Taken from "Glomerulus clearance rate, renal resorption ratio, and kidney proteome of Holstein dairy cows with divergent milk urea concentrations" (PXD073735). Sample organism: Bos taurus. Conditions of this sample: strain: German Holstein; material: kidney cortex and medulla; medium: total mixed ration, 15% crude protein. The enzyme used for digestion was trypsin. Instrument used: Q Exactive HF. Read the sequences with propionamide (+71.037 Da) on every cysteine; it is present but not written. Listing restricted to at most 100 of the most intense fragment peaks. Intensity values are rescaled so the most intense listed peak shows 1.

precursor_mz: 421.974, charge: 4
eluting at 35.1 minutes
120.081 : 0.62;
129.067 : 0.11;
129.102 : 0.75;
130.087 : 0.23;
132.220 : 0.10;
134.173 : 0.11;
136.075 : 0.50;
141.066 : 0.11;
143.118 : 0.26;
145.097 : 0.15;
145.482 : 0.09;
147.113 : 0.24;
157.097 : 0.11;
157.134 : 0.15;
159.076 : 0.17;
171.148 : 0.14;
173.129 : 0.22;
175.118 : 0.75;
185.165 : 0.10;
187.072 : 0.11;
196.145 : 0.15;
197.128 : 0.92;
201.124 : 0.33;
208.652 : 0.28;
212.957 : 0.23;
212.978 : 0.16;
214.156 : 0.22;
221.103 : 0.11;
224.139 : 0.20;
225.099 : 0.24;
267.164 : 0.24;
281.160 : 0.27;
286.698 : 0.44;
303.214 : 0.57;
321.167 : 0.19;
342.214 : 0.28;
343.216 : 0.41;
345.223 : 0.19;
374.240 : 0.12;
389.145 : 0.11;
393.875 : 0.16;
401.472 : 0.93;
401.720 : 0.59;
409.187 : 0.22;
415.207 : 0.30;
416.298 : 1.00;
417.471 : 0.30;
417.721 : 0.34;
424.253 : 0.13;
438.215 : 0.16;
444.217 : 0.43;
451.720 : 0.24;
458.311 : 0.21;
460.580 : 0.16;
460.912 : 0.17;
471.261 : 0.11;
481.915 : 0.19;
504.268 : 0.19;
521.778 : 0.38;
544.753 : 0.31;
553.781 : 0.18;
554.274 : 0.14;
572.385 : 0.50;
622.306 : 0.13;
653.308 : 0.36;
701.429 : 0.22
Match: QLLSHM[+15.9949]EEEGVIKR
Certainty: confident, 99%
Mods: oxidation on M6
Formula: C71H121N21O24S
Theoretical neutral mass: 1683.8614 Da
Share of listed intensity explained: 39%
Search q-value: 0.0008
Taxon: Bos taurus
Ion assignments:
y3	416.298
y1	175.118
y2	303.214
y5	572.385
y5²⁺	286.698
y11³⁺	444.217
y9-CH4SO²⁺	521.778
p-H2O⁴⁺+i	417.721
y10³⁺	415.207
p-H2O⁴⁺	417.471
y6-H2O²⁺	342.214
y3²⁺	208.652
b5-H2O²⁺	281.160
y6	701.429
a2	214.156
b2-H2O	224.139
y12³⁺	481.915
y9²⁺	553.781
y10²⁺	622.306
b4-H2O	424.253
y8-H2O²⁺	471.261